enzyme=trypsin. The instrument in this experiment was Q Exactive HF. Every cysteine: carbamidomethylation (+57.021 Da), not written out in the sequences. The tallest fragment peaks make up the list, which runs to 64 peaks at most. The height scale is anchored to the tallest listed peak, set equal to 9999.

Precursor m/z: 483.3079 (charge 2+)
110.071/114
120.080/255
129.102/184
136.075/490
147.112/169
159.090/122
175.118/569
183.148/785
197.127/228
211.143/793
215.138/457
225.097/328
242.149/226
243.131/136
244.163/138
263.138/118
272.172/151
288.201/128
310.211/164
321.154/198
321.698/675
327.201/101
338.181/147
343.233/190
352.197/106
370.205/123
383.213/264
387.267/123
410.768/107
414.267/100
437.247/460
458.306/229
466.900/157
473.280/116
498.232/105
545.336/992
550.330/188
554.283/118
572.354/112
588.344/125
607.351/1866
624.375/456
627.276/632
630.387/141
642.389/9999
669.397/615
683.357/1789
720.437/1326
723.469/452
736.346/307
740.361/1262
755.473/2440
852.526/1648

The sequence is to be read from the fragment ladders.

The precursor is at m/z 483.3079, its charge is 2+, and its neutral mass is 964.601 Da.

y ladder, read from the C-terminal end, beginning with water plus a proton (19.018):
y1 175.118: +156.100 = R
y2 288.201: +113.083 = L/I
y3 387.267: +99.066 = V
y4 458.306: +71.039 = A
y5 545.336: +87.030 = S
y6 642.389: +97.053 = P
y7 755.473: +113.084 = L/I
y8 852.526: +97.053 = P
Delta mass, final y ion to intact peptide (MH+): 113.08 = L/I

The matched sequence, LPLPSAVLR, has a theoretical mass of 964.607 Da. The ladders do not distinguish L from I.

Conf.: confident, 99%
Ion assignments:
175.118	y1
288.201	y2
387.267	y3
458.306	y4
545.336	y5
642.389	y6
321.698	y6++
755.473	y7
852.526	y8
211.143	b2
624.375	y6-H2O
183.148	a2